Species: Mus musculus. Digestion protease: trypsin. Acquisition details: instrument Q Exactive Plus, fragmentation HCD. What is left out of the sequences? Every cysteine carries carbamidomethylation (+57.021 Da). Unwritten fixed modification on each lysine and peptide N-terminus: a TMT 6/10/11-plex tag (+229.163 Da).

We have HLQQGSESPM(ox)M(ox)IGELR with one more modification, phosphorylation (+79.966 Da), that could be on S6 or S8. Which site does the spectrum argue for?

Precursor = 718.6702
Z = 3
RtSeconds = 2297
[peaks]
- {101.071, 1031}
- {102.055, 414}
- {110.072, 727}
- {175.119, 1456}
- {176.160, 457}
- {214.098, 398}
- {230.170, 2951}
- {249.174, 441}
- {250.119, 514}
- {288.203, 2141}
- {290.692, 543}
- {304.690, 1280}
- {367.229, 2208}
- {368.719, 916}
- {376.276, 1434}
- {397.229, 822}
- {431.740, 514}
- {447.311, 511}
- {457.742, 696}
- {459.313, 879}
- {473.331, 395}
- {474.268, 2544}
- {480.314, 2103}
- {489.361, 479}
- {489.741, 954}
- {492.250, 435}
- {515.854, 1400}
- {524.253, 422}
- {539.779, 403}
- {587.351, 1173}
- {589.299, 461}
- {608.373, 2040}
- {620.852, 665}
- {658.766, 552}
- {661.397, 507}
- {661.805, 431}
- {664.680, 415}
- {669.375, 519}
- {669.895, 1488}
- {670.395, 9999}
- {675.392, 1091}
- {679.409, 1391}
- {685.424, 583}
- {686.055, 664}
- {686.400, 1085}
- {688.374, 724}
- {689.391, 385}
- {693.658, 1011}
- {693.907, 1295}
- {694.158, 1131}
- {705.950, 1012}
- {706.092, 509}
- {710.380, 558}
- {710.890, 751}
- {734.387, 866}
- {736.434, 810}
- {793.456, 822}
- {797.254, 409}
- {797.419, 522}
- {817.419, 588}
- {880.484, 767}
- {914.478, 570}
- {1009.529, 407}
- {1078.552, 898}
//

The modification resides on S8; written in full, HLQQGSES(ph)PM(ox)M(ox)IGELR. Modification at S8 explains b6 at 880.484 and b7 at 1009.529; modification at S6 does not.

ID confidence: 99%
Peak identities: [(101.071, "imm Q"), (102.055, "imm E"), (110.072, "imm H"), (175.119, "y1"), (230.170, "intact tag"), (288.203, "y2"), (304.690, "b3++"), (367.229, "b1"), (368.719, "b4++"), (397.229, "b5++"), (431.740, "b6-H2O++"), (457.742, "y8-CH4SO++"), (474.268, "y4"), (480.314, "b2"), (489.741, "y8++"), (524.253, "y9-H3PO4++"), (539.779, "b8-H3PO4++"), (587.351, "y5"), (608.373, "b3"), (734.387, "y6"), (736.434, "b4"), (793.456, "b5"), (817.419, "y7-CH4SO"), (880.484, "b6"), (914.478, "y8-CH4SO"), (1009.529, "b7"), (1078.552, "b8-H3PO4")]